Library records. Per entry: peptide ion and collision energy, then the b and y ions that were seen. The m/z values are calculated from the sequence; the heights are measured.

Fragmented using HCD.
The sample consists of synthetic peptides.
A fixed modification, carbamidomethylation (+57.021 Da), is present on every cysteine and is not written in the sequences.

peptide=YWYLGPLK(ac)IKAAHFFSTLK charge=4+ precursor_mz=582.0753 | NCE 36
147.113[0.320] "y1" / 260.197[0.090] "y2" / 350.150[0.950] "b2" / 440.240[0.130] "y7++" / 448.277[0.250] "y4" / 548.328[0.490] "y14+++" / 567.335[0.330] "y15+++" / 595.345[0.360] "y5" / 631.866[0.130] "y11++" / 716.919[0.540] "y12++" /
742.413[0.360] "y6" / 773.461[0.150] "y13++" / 821.988[0.390] "y14++" / 850.498[1.000] "y15++" / 907.040[0.340] "y16++" / 950.509[0.130] "y8" / 1021.547[0.420] "y9" / 1149.641[0.460] "y10" / 1262.726[0.380] "y11"

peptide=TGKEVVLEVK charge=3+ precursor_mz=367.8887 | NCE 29
147.113[0.850] "y1" / 159.076[0.030] "b2" / 244.658[0.050] "y4++" / 246.181[1.000] "y2" / 258.145[0.100] "b5++" / 287.171[0.190] "b3" / 375.224[0.500] "y3" / 416.214[0.360] "b4" / 488.308[0.820] "y4" / 515.282[0.980] "b5" /
587.376[0.160] "y5" / 614.351[0.300] "b6" / 815.487[0.030] "y7"

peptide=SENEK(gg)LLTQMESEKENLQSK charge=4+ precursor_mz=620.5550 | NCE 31
147.113[0.130] "y1" / 217.082[0.450] "b2" / 234.145[0.240] "y2" / 331.125[0.050] "b3" / 351.656[0.030] "b5++" / 362.203[0.070] "y3" / 408.198[0.030] "b6++" / 423.738[0.050] "y7++" / 460.167[0.110] "b4" / 464.740[0.020] "b7++" /
475.287[0.040] "y4" / 488.259[0.040] "y8++" / 515.264[0.040] "b8++" / 517.915[0.060] "y13+++" / 531.775[0.220] "y9++" / 579.293[0.020] "b9++" / 589.330[0.090] "y5" / 596.296[0.300] "y10++" / 661.816[0.690] "y11++" / 674.018[0.100] "y16+++" /
702.305[0.120] "b5" / 709.335[0.020] "b11++" / 717.032[0.050] "y17+++" / 725.846[0.330] "y12++" / 755.046[0.140] "y18+++" / 776.370[1.000] "y13++" / 778.369[0.050] "b19+++" / 815.389[0.300] "b6" / 832.912[0.340] "y14++" / 846.468[0.090] "y7" /
889.454[0.220] "y15++" / 928.473[0.120] "b7" / 975.511[0.040] "y8" / 1010.523[0.050] "y16++" / 1062.543[0.110] "y9" / 1191.585[0.060] "y10" / 1322.626[0.030] "y11"